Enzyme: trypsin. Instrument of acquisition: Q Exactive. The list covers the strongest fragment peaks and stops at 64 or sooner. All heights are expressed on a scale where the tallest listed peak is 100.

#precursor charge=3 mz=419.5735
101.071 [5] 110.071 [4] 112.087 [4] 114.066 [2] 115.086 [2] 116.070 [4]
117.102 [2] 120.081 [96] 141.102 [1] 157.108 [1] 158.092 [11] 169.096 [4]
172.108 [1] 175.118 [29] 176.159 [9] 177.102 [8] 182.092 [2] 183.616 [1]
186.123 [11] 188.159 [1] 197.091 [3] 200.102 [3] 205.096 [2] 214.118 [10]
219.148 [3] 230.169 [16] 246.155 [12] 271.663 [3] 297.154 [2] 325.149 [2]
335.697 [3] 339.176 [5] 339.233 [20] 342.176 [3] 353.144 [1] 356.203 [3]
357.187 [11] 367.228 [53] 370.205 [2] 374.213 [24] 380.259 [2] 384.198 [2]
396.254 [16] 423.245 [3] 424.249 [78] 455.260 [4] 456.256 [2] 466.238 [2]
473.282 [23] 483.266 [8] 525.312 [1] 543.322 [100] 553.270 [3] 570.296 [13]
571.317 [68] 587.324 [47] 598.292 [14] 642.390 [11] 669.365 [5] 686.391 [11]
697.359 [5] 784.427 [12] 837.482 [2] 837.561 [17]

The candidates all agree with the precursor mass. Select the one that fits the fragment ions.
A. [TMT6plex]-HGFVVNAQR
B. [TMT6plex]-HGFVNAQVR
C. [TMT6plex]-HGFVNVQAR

Answer: C
Matched fragment ions of the b and y series: 8 for A, 9 for B and 11 for C.

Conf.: high
Annotated peaks:
543.322  a3
120.081  F immonium
424.249  b2
571.317  b3
367.228  b1
587.324  y5
175.118  y1
374.213  y3
473.282  y4
339.233  a1
230.169  whole tag
396.254  a2
570.296  y5-NH3
246.155  y2
784.427  b5
186.123  int(VN-CO)
686.391  y6
158.092  y1-NH3
357.187  y3-NH3
214.118  int(VN)
177.102  int(GF-CO)
669.365  y6-NH3
101.071  Q immonium
110.071  H immonium
112.087  R-NH3 immonium
356.203  y3-H2O
342.176  int(NVQ)
200.102  int(QA)
335.697  b4 2+
205.096  int(GF)
456.256  y4-NH3
157.108  y1-H2O
172.108  int(QA-CO)